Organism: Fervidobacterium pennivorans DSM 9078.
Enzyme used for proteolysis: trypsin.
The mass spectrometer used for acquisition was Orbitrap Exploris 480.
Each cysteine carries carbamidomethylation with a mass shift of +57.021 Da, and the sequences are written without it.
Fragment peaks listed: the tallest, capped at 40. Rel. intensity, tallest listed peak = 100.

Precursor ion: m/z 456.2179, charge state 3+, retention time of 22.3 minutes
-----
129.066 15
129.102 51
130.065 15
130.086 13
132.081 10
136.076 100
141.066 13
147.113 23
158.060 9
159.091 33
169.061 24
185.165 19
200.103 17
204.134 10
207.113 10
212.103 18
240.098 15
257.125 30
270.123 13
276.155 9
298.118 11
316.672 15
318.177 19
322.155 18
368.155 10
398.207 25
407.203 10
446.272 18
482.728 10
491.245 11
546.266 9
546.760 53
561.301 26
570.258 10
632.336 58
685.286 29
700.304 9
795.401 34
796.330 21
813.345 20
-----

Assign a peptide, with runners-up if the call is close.
EGAQWYADKNGK (prob. 0.99)

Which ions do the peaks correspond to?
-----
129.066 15 internal GA
129.102 51 y1-H2O
130.065 15 ?
130.086 13 y1-NH3
132.081 10 ?
136.076 100 immonium Y
141.066 13 ?
147.113 23 y1
158.060 9 ?
159.091 33 immonium W
169.061 24 b2-H2O
185.165 19 ?
200.103 17 internal AQ
204.134 10 y2
207.113 10 ?
212.103 18 ?
240.098 15 b3-H2O
257.125 30 internal GAQ
270.123 13 ?
276.155 9 ?
298.118 11 ?
316.672 15 y6++
318.177 19 y3
322.155 18 ?
368.155 10 b4-H2O
398.207 25 y7++
407.203 10 ?
446.272 18 y4
482.728 10 y8-NH3++
491.245 11 y8++
546.266 9 y9-H2O++
546.760 53 y9-NH3++
561.301 26 y5
570.258 10 ?
632.336 58 y6
685.286 29 ?
700.304 9 ?
795.401 34 y7
796.330 21 ?
813.345 20 ?
-----

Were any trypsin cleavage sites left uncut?
missed=1; after K9.

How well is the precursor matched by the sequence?
+0.4 ppm, based on a calculated m/z of 456.2177.

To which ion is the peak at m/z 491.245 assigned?
The annotation at m/z 491.245 is y8++, which stands for the last 8 residues (WYADKNGK), charge 2+.